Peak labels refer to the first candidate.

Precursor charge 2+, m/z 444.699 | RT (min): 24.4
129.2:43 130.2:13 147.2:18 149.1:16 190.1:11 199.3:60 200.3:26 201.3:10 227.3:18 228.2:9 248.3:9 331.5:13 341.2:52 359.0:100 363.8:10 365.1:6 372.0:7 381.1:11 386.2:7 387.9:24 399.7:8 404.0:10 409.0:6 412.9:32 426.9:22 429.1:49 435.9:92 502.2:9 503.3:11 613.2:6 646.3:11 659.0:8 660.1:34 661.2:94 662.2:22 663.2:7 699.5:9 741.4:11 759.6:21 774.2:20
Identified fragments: 147.2: y1+ +K, 404.0: y3+ +QE, 661.2: y5+ +C(+57.02)P, 387.9: b3+ +(+43.01)-SPC(+57.02), 613.2: b5+ +PQ, 129.2: y1-H2O+, 386.2: y3-H2O+, 435.9: prec-H2O++, 662.2: y5+ 13C
Matches: {"(+43.01)-SPC(+57.02)PQEK": "85%"}
Modified residues: carbamylation on the N-terminus and carbamidomethylation on C3
Monoisotopic mass: 887.3807 Da
Explained intensity: 33%
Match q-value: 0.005
Organism: Homo sapiens
Precursor neutral mass: 887.383 Da
Residues the ladder does not order: S1-P2

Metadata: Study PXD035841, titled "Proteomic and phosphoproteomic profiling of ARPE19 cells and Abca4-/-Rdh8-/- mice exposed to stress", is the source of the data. The study's record names Homo sapiens and Mus musculus. Conditions of this sample: genotype: Abca4-/-Rdh8-/- double knockout; material: retina. The sample was digested using trypsin. Precursors were fragmented using HCD; instrument: Orbitrap Fusion Lumos. The fragment scans are low resolution (about ±0.5 m/z).